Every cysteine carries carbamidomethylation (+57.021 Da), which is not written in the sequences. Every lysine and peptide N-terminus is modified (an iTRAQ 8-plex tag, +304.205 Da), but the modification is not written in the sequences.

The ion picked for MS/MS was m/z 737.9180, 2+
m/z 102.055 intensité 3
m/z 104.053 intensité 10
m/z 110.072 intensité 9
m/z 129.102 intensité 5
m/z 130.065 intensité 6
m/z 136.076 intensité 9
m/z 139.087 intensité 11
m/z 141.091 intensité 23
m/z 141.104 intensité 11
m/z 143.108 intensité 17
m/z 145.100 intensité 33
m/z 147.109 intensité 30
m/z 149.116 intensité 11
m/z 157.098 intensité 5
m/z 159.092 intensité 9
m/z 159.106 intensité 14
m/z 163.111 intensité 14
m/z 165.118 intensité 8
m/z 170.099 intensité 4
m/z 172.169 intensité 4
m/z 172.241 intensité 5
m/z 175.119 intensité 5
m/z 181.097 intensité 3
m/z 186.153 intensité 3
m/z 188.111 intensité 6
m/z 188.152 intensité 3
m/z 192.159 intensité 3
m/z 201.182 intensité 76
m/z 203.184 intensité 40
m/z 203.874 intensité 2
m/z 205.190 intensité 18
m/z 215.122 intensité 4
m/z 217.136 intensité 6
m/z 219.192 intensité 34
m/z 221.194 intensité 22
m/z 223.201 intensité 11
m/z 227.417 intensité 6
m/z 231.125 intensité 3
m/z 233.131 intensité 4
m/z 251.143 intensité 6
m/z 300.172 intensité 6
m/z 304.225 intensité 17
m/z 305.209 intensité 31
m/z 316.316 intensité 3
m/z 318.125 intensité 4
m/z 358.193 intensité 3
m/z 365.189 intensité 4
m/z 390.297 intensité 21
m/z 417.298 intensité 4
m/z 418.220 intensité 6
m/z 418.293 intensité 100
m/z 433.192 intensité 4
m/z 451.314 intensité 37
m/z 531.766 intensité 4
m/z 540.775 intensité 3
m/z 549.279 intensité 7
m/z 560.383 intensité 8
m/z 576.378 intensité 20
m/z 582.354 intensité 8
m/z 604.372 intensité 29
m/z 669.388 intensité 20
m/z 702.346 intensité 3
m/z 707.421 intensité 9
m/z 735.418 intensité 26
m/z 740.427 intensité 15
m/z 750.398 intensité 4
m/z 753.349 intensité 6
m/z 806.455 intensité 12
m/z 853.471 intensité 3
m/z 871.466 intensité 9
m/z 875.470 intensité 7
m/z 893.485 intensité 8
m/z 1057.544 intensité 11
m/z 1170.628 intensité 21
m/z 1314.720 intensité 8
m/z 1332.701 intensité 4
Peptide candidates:
1) LWMASMK | very high
Error: -5.6 ppm
Bonds covered: 6 of 6
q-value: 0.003
Neutral mass: 1473.821 Da
Explained peaks: 451.314 -> y1 | 582.354 -> y2 | 669.388 -> y3 | 740.427 -> y4 | 871.466 -> y5 | 1057.544 -> y6 | 418.293 -> b1 | 604.372 -> b2 | 735.418 -> b3 | 806.455 -> b4 | 893.485 -> b5 | 853.471 -> y5-H2O | 875.470 -> b5-H2O | 390.297 -> a1 | 576.378 -> a2 | 707.421 -> a3 | 104.053 -> imm M | 159.092 -> imm W

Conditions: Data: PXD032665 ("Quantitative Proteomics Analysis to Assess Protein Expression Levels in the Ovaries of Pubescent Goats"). The sample was obtained from Capra hircus. Cleavage enzyme: trypsin. Acquisition instrument: Q Exactive HF.